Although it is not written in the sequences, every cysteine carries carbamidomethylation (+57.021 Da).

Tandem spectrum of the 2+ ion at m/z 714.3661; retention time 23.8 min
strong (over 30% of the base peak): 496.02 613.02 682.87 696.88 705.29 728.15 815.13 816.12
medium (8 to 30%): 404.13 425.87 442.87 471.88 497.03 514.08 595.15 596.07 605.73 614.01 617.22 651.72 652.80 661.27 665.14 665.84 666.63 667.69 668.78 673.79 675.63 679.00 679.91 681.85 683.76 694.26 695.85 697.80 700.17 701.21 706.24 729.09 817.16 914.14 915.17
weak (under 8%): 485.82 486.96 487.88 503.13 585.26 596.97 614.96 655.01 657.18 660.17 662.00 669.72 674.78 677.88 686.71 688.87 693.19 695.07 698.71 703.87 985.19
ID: EAQNAVSPQVQTR (confident, 99%)
Modified residues: none; Molecular formula: C58H98N20O22; Calculated monoisotopic mass: 1426.7165 Da; Mass error: +0.8 ppm; Observed mass: 1426.718 Da
Annotated peaks:
y3: 404.13
b4-17: 425.87
b4: 442.87
b5-18: 496.02
y4: 503.13
b5: 514.08
b6-18: 595.15
b6-17: 596.07
b6-17 M+1: 596.97
b6: 613.02
b7: 700.17
b7 M+1: 701.21
precursor-18(2+): 705.29
y6: 728.15
y6 M+1: 729.09
y7: 815.13
y7 M+1: 816.12
y8: 914.14
y9: 985.19

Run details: The peptides result from digestion with trypsin. Dissociation method: CID. Expect fragment mass errors of up to 0.5 m/z.